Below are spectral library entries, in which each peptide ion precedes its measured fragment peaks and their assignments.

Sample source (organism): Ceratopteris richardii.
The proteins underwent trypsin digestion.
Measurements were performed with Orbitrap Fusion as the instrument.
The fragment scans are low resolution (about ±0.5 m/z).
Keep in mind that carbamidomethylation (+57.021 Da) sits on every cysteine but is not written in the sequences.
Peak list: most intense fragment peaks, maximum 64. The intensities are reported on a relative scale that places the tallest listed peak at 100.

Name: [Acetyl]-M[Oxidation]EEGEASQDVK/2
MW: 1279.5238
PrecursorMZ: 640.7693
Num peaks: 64
388.2 8
448.0 11 b3+
474.0 9
488.8 28
491.3 6
505.3 21 b4+
509.6 14
537.5 11
543.4 11
546.2 10 y10++
573.7 10
576.3 16 y5+
577.2 26
580.9 6
584.3 20
585.8 11
592.0 9
596.6 9
602.2 10
603.4 17
605.0 12
608.5 9
610.2 8
612.8 9
614.4 17
616.3 9 b5-H2O+
617.1 9
620.7 12
621.8 38
622.9 71
623.6 19
624.9 9
625.7 7
629.6 15
631.4 100 precursor-H2O++
632.5 21
647.3 14 y6+
665.3 10
677.2 7 a6+
698.0 8
705.3 20 b6+
773.1 10
776.5 6 y7+
777.6 9
780.7 10
785.0 7
790.6 7
798.7 10
828.3 8
833.3 18 y8+
834.4 6 y8+ 13C
838.1 9
861.4 12
881.5 9
893.0 9
1008.4 7
1035.3 7 b9+
1036.6 7
1064.5 12
1091.6 14 y10+
1092.6 14
1127.2 8
1134.4 33 b10+
1160.5 9
Confidence: high

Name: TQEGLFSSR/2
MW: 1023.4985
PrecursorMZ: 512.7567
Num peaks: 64
230.1 35 b2+
244.1 5 y2-H2O+
329.3 6
337.3 4
342.3 6 b3-NH3+
349.2 11 y3+
350.2 5
350.8 5
359.2 19 b3+
377.1 4
416.2 6 b4+
417.1 4
420.0 10
425.6 4
427.2 7
433.8 8
435.0 4
448.2 9
453.3 9
456.9 5
460.2 4
465.2 5
467.7 5
474.0 10
476.5 11
478.2 8 y4-H2O+
480.4 9
481.3 12
486.1 9
494.4 14
495.2 27
496.3 31 y4+
497.3 8 y4+ 13C
498.2 6
500.0 4
500.8 23
502.5 16
503.5 75 precursor-H2O++
504.3 76
505.4 10
541.9 4
549.3 5
565.2 5
595.1 4
598.4 9
609.2 9
619.6 5
637.4 8
639.0 6
660.4 4
666.3 43 y6+
667.2 18 y6+ 13C
668.1 6
677.4 6
697.3 7
763.1 7
764.4 5
765.3 15
782.5 6
789.4 8
795.4 100 y7+
796.3 36 y7+ 13C
811.4 27
812.3 10
Confidence: high

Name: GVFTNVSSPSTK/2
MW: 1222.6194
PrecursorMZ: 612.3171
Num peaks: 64
245.1 13
265.1 20
293.0 23
356.9 16
432.2 28 y4+
441.1 8
466.1 13
466.9 10
470.0 8
472.9 7
496.1 10
519.4 42 y5+
525.6 7
532.1 8
534.4 43 y10++
538.4 7
556.2 18
557.3 9
564.8 13
568.0 12
570.5 17
576.2 24
577.1 10
577.8 7
580.5 39
581.4 9
582.5 14
583.4 21
585.0 12
586.3 11
588.4 7 y6-H2O+
590.1 7
591.1 40
591.9 19
592.7 8
594.2 100
595.2 31
597.3 43
599.3 11
600.3 10
601.4 23 b6-NH3+
602.5 18
603.4 69 precursor-H2O++
606.2 44 y6+
655.4 7
663.2 7
668.2 6
688.3 8
705.3 41 y7+
706.3 9 y7+ 13C
745.9 11
774.4 9 b8-H2O+
783.2 8
792.4 21 b8+
793.6 9
802.4 25
809.4 15
810.3 7
811.4 9
819.3 11 y8+
868.4 10
920.5 14 y9+
931.4 40
932.4 26
Confidence: high